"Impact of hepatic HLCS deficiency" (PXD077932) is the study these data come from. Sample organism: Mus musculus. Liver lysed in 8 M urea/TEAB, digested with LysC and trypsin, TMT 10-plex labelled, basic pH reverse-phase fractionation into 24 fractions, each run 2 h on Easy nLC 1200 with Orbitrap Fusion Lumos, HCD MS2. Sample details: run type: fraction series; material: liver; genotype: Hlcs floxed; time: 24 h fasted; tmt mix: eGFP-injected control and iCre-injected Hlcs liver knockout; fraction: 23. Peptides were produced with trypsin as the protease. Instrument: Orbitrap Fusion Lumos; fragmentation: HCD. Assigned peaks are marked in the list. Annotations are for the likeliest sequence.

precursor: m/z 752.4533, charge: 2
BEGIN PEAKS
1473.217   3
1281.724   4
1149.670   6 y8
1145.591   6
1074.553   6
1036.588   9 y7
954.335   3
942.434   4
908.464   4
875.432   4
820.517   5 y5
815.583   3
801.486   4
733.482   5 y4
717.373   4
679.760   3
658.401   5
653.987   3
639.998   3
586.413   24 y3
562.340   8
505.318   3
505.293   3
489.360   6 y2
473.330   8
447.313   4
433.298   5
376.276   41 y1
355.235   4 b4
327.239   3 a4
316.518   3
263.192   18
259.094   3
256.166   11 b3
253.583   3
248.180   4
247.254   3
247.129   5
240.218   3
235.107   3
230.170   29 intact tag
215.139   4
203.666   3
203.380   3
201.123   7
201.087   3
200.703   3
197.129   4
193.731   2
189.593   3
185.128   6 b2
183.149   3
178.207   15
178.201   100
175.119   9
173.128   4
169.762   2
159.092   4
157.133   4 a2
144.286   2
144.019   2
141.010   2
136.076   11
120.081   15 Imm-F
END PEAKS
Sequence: IAAVLTDSFPLK[TMT6plex]
ID confidence: almost certain
Alternatives: none
Molecular formula: C68[13C]4H119N14[15N]O19
Calculated monoisotopic mass: 1502.8911 Da
Mass error: +0.6 ppm
Matched intensity: 34%
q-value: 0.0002
From protein: Alpha-tocopherol transfer protein (Ttpa, Q8BWP5)
Protein positions: 179-190
Order not shown by the fragments: I1-A2, T6-D7